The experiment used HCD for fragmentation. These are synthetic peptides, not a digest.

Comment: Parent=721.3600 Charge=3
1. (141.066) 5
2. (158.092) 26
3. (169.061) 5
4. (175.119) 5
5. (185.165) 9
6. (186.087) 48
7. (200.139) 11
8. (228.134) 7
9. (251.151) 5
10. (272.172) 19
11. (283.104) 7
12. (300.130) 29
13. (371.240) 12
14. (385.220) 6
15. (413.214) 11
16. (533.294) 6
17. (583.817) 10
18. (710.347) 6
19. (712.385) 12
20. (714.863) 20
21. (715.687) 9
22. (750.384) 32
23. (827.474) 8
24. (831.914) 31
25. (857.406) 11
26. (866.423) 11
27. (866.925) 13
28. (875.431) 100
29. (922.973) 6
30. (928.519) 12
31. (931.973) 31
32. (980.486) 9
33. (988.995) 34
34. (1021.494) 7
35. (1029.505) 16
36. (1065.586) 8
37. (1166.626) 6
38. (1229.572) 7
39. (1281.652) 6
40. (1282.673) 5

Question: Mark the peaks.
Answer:
* 175.119 = y1
* 272.172 = y2
* 371.240 = y3
* 827.474 = y7
* 928.519 = y8
* 1065.586 = y9
* 533.294 = y9 2+
* 1166.626 = y10
* 583.817 = y10 2+
* 1281.652 = y11
* 714.863 = y12 2+
* 750.384 = y13 2+
* 831.914 = y14 2+
* 875.431 = y15 2+
* 931.973 = y16 2+
* 988.995 = y17 2+
* 186.087 = b2
* 300.130 = b3
* 413.214 = b4
* 866.423 = y15-H2O 2+
* 866.925 = y15-NH3 2+
* 922.973 = y16-H2O 2+
* 980.486 = y17-NH3 2+
* 169.061 = b2-NH3
* 283.104 = b3-NH3
* 158.092 = a2
* 385.220 = a4
* 715.687 = precursor-NH3 3+
* 200.139 = int. NI-CO
* 228.134 = int. NI

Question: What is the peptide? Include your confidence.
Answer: NANISYAFDTHTNTQIVPR
Conf.: confident

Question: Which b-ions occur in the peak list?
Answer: b2, b3 and b4.

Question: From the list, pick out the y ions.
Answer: y1, y2, y3, y7, y8, y9, y10, y11, y12, y13, y14, y15, y16 and y17.